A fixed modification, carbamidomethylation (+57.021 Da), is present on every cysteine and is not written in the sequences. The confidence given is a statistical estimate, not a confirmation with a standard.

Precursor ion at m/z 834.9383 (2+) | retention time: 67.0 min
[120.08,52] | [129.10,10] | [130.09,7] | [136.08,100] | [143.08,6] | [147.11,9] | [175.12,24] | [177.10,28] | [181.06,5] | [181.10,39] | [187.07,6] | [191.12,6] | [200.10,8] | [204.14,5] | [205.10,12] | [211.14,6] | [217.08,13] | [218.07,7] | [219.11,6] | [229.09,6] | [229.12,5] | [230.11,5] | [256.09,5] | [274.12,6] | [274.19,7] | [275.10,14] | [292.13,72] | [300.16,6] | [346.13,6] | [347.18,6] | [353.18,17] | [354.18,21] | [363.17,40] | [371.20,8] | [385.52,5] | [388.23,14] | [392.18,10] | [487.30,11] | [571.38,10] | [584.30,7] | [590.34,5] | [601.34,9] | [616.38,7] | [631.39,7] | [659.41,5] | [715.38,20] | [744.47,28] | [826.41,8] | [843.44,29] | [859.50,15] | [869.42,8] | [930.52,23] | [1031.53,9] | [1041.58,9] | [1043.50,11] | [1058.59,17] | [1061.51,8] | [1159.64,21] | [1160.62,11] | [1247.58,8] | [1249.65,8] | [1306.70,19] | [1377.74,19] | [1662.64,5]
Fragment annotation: 120.08 immonium F, 129.10 y1-H2O, 130.09 y1-NH3, 136.08 immonium Y, 147.11 y1, 187.07 int(AD), 191.12 int(AF-CO), 200.10 int(QA), 219.11 int(AF), 229.12 int(DL), 230.11 int(TQ), 274.12 b2-H2O, 275.10 b2-NH3, 292.13 b2, 346.13 b3-NH3, 363.17 b3, 631.39 y5, 744.47 y6, 826.41 precursor-NH3^2, 859.50 y7, 930.52 y8, 1041.58 y9-NH3, 1058.59 y9, 1159.64 y10, 1306.70 y11, 1377.74 y12
Candidates, best first: {"YQAFTQADLTNLRK": "99%"}
PTMs: none
Formula: C74H117N21O23
Theoretical neutral mass: 1667.8631 Da
Error: -0.6 ppm
Intensity explained: 55%
Protein match: ADP-L-glycero-D-manno-heptose-6-epimerase (hldD, B4F132)
Protein's organism: Proteus mirabilis
Order not shown by the fragments: Y1-Q2, T10-R13

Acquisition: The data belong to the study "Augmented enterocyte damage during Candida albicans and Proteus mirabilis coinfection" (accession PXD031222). The study's record names Candida albicans and Proteus mirabilis HI4320. The enzyme used for digestion was trypsin. Acquisition instrument: Q Exactive HF.